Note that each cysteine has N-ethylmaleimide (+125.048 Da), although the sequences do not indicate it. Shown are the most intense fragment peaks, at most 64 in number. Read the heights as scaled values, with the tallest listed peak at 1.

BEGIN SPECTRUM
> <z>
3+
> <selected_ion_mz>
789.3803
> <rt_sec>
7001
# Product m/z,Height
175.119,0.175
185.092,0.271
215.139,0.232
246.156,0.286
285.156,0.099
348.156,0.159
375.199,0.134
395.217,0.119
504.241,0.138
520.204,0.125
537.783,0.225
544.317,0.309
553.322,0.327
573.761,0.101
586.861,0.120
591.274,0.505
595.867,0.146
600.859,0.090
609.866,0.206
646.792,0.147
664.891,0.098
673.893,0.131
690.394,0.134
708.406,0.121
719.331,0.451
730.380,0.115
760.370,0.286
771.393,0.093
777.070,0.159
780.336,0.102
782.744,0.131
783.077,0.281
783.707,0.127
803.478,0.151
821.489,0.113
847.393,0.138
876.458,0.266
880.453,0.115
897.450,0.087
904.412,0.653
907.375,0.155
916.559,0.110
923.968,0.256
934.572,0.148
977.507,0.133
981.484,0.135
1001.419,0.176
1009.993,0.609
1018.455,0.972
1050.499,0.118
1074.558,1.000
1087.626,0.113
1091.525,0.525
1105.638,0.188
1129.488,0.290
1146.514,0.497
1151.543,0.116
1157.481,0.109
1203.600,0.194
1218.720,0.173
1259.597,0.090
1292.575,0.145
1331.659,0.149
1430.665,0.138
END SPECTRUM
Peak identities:
175.12  y1 +R
395.22  y6^2
876.46  y7 +S
977.51  y8 +T
1074.56  y9 +P
537.78  y9^2
1203.60  y10 +E
1331.66  y11 +Q
730.38  y12^2 +K
880.45  y15^2 +SNV
923.97  y16^2 +S
981.48  y17^2 +D
1009.99  y18^2 +G
1091.53  y19^2 +Y
760.37  y20^3 +P
185.09  b2 +SP
348.16  b3 +Y
520.20  b5 +GD
907.38  b9
1292.58  b12 +KQE
646.79  b12^2
1018.46  b10-NH3
1146.51  b11-NH3
573.76  b11-NH3^2
783.71  precursor-NH3^3
Best hit: SPYGDSSNVKQEPTSPFEQLR
Estimated confidence: near certain, 99%
Modifications: none
Elemental formula: C102H156N28O37
Error: +0.2 ppm
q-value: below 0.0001
Neutral mass: 2365.119 Da
Likely also present: ELKVTHLLGNIQNGQQSEEAR, charge 3, m/z 788.75; its peaks: y2 246.16, y3 375.20, y4 504.24, y5 591.27, b6 708.41, y6 719.33, b7 821.49, y7 847.39, y8 904.41, b8 934.57, b10 1105.64, b11 1218.72, y11 1259.60, y13 1430.67

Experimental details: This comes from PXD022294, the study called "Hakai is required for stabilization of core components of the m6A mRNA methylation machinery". The sample was obtained from Drosophila melanogaster. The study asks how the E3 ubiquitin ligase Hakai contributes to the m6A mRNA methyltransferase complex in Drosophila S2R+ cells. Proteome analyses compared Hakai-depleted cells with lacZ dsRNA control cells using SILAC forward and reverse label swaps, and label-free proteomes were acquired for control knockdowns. Sample details: strain: S2R+; material: cells; genotype: control knockdown (lacZ dsRNA). Protein cleavage by trypsin. The mass spectrometer used was Q Exactive Plus, with HCD as the fragmentation method.